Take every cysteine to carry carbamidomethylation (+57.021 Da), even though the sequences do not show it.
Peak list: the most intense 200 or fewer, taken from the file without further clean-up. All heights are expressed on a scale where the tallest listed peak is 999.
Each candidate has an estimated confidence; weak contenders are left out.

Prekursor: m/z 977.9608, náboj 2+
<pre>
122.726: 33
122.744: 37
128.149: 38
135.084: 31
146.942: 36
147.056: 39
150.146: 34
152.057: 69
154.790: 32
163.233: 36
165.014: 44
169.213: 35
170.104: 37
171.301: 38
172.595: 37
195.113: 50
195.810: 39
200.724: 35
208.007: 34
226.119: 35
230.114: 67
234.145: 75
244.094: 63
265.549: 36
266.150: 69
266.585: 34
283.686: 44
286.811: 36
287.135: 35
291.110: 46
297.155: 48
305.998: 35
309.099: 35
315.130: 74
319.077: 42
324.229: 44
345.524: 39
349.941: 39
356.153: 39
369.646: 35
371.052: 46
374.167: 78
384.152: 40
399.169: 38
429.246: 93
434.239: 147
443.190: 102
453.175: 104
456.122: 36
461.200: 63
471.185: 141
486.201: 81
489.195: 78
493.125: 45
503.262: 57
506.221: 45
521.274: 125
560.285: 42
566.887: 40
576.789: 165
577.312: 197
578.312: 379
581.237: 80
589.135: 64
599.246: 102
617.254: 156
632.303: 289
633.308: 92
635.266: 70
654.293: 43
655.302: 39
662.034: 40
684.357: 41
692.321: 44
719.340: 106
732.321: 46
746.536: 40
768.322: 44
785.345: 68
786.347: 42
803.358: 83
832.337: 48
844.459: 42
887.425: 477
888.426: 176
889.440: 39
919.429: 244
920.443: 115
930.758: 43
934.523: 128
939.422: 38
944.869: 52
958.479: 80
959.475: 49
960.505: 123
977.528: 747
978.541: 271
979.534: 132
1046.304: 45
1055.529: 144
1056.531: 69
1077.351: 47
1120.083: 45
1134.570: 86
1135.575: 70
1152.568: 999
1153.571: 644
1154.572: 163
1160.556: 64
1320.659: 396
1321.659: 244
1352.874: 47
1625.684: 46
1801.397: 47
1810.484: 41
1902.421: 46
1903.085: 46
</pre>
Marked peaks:
234.145,y2
632.303,y5
719.340,y6
887.425,y8
958.479,y9
1055.529,y10
1152.568,y11
576.789,y11++
1320.659,y13
635.266,b7
732.321,b8
803.358,b9
1134.570,y11-H2O
244.094,b3-H2O
489.195,b6-H2O
617.254,b7-H2O
785.345,b9-H2O
266.150,internal-PAP
287.135,internal-GTQ
297.155,internal-QPA
374.167,internal-SGTQ
399.169,internal-PWD
434.239,internal-PAPPA
486.201,internal-SPWD
521.274,internal-PPAPAS
654.293,internal-PASPWD
633.308,y5 M+1
786.347,b9-H2O M+1
888.426,y8 M+1
959.475,y9 M+1
1056.531,y10 M+1
1135.575,y11-H2O M+1
1153.571,y11 M+1
1154.572,y11 M+2
1321.659,y13 M+1
Peptide call: SSSSGTQPAPPAPASPWDSK
Match confidence: probable
Calculated mass: 1953.9068 Da; Error: +0.1 ppm; Share of listed intensity explained: 49%; Cleavages seen: 9 of 19; Organism: Homo sapiens; Measured neutral mass: 1953.907 Da

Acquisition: Species sampled: Homo sapiens. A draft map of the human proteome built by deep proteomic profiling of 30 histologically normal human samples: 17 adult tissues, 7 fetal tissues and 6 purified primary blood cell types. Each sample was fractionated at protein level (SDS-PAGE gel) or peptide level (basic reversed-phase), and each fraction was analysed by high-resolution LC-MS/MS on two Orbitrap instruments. Recorded for this sample: clinical group: histologically normal; time: adult; material: monocytes; extract: basic reversed-phase peptide fractionation; method: basic reversed-phase fractionation, LTQ Orbitrap Elite; fraction: 18. For these spectra the fragmentation method was HCD.